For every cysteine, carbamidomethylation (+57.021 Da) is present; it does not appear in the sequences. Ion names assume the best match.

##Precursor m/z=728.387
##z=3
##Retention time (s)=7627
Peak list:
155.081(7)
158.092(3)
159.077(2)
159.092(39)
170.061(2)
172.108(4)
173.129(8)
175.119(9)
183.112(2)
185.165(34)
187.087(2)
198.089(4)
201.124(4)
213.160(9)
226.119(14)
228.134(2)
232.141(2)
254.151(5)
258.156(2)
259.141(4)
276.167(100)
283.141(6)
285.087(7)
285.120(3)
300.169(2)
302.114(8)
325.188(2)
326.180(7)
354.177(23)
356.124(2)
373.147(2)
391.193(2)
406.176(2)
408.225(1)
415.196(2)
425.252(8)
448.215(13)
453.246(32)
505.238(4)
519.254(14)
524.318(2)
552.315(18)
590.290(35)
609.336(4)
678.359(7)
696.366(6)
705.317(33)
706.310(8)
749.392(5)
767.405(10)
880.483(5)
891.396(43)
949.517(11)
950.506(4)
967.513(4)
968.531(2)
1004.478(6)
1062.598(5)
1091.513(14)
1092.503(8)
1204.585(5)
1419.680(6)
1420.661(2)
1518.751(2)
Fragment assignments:
175.119  y1 +R
276.167  y2 +T
391.193  y3 +D
448.215  y4 +G
519.254  y5 +A
590.290  y6 +A
705.317  y7 +D
891.396  y8 +W
1004.478  y9 +I
1091.513  y10 +S
1204.585  y11 +L
1419.680  y14 +GSA
1518.751  y15 +V
213.160  b2 +VI
158.092  y1-NH3
258.156  y2-H2O
259.141  y2-NH3
185.165  a2
155.081  internal-PG
159.077  internal-SA
173.129  internal-LS-CO
183.112  internal-LS-H2O
201.124  internal-LS
226.119  internal-PGA
228.134  internal-GAV
283.141  internal-PGAG
300.169  internal-IW
302.114  internal-WD
354.177  internal-PGAGA
373.147  internal-WDA
415.196  internal-IWD
453.246  internal-PGAGAV
159.092  immonium W
Match: VIPGAGAVVGSALSIWDAAGDTR, near certain, 99%
Modified residues: none
Matched intensity: 76%
Cleavages seen: 14 of 22
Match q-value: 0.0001
Order taken from the database: V1-I2, P3-V8, G10-A12

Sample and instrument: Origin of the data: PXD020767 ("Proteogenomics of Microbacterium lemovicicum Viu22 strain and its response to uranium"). Organism(s): Microbacterium sp. LEw-1055. Experimental condition: strain: Viu22. Protein cleavage by trypsin. Spectra were acquired on Q Exactive HF.